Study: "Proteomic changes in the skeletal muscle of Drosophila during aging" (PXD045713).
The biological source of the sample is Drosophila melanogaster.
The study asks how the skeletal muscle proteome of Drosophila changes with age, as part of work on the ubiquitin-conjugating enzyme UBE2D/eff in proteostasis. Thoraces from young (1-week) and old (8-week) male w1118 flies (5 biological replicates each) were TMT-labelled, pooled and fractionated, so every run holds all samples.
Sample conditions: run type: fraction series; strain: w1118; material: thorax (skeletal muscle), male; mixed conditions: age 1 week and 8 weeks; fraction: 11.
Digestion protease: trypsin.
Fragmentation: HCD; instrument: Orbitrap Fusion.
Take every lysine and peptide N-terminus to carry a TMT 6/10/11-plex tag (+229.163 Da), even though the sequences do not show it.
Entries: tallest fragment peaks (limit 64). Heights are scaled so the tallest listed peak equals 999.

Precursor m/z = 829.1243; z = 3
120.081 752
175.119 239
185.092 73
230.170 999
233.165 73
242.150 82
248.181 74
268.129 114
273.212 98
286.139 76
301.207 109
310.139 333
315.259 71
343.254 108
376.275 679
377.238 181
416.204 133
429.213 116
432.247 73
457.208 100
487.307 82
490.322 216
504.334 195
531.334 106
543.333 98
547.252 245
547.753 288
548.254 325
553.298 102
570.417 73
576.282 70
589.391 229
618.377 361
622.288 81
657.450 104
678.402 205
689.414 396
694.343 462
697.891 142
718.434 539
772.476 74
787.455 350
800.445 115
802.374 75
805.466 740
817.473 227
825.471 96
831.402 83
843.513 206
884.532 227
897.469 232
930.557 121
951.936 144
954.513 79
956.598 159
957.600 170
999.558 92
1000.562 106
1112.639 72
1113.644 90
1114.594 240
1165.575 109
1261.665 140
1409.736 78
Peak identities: 230.170 = intact tag | 120.081 = immonium F | 805.466 = b5 | 376.275 = y1 | 718.434 = b4 | 689.414 = y4 | 618.377 = y3 | 787.455 = b5-H2O | 310.139 = internal PPD | 1114.594 = b8 | 589.391 = b3 | 817.473 = y5 | 490.322 = b2 | 504.334 = y2 | 377.238 = b1 | 1261.665 = b9 | 930.557 = y6 | 800.445 = y5-NH3 | 457.208 = internal PPDF | 242.150 = internal LQ | 487.307 = y2-NH3 | 185.092 = internal SP
Likeliest peptide: FLVESPPDFFFLQANQK
Posterior probability: 99%
Elemental formula: C114[13C]8H179N23[15N]2O30
Monoisotopic mass: 2484.3459 Da
Explained intensity: 56%
Bonds covered: 13 of 16
Source protein: Uncharacterized protein (Dmel\CG14907, Q9VER7)
Location: 233-249
Measured neutral mass: 2484.351 Da
Order taken from the database: P6-D8